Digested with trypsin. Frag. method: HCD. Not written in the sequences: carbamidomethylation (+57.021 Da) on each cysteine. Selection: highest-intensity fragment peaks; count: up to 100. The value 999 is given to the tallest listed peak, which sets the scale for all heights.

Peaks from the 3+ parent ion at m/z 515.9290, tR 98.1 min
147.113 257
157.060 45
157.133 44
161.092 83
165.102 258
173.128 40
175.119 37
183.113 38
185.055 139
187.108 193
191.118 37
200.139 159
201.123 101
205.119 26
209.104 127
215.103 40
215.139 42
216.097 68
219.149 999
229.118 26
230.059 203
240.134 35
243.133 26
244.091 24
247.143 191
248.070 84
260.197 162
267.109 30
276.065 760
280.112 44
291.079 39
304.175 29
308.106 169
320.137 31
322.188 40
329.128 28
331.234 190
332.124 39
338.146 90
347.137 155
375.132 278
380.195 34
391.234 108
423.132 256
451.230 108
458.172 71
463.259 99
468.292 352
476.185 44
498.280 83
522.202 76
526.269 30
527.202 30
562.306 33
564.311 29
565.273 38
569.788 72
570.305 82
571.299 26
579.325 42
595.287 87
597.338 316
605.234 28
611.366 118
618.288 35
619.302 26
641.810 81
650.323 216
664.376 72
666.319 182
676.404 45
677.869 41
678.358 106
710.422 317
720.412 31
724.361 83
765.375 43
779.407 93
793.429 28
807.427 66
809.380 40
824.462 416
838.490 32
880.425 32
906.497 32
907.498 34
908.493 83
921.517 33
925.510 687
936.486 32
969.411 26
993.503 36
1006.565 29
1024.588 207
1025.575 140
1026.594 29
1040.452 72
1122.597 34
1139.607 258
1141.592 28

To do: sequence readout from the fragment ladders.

Precursor (3+) at m/z 515.9290: neutral mass 1544.765 Da.

Start at 19.018 (water plus a proton) and follow the y series from the C-terminus:
y1 147.113: +128.095 = K
y2 260.197: +113.084 = L/I
y3 331.234: +71.037 = A
y4 468.292: +137.058 = H
y5 597.338: +129.046 = E
y6 710.422: +113.084 = L/I
y7 824.462: +114.040 = N
y8 925.510: +101.048 = T
y9 1024.588: +99.078 = V
y10 1139.607: +115.019 = D
Spacing between the final y ion and MH+: 406.17 = a stretch that the mass alone does not identify

Series: b; read from: N-terminus; start: a proton (1.007):
b2 247.143: +246.136 = a mass that would fit F + V
b4 522.202: +275.059 = a mass that would fit C(+57.02) + D

From b 247.143, y 1139.607 and the neutral mass: 160.03 = C(+57.02)

So far the sequence reads {246.136}CDVTNLEHALK, with masses in place of the unread parts. Leu and Ile weigh the same, so both are written L.

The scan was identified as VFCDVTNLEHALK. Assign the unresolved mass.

246.136 Da is VF, whose residues add up to 246.137.
The whole peptide comes to 1544.766 Da, against 1544.765 measured.

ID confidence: confident, 99%
Peak labels: 219.149 [a2] | 276.065 [internal-CD] | 925.510 [y8] | 824.462 [y7] | 468.292 [y4] | 710.422 [y6] | 597.338 [y5] | 375.132 [internal-CDV] | 1139.607 [y10] | 147.113 [y1] | 423.132 [internal-FCD] | 650.323 [y11²⁺] | 1024.588 [y9] | 187.108 [internal-DV-CO] | 247.143 [b2] | 331.234 [y3] | 308.106 [internal-FC] | 260.197 [y2] | 209.104 [internal-HA] | 451.230 [internal-LEHA] | 201.123 [internal-VT] | 463.259 [y8²⁺] | 338.146 [internal-EHA] | 248.070 [internal-CD-CO] | 908.493 [y8-NH3] | 570.305 [y10²⁺] | 641.810 [y11-NH3²⁺] | 522.202 [b4] | 216.097 [internal-TN] | 807.427 [y7-NH3] | 476.185 [internal-CDVT] | 280.112 [internal-FC-CO] | 579.325 [y5-H2O] | 215.139 [internal-LE-CO] | 215.103 [internal-DV] | 322.188 [internal-HAL] | 173.128 [internal-VT-CO] | 183.113 [internal-VT-H2O] | 907.498 [y8-H2O] | 380.195 [internal-LEH] | 320.137 [internal-EHA-H2O] | 267.109 [internal-EH] | 1006.565 [y9-H2O] | 243.133 [internal-LE]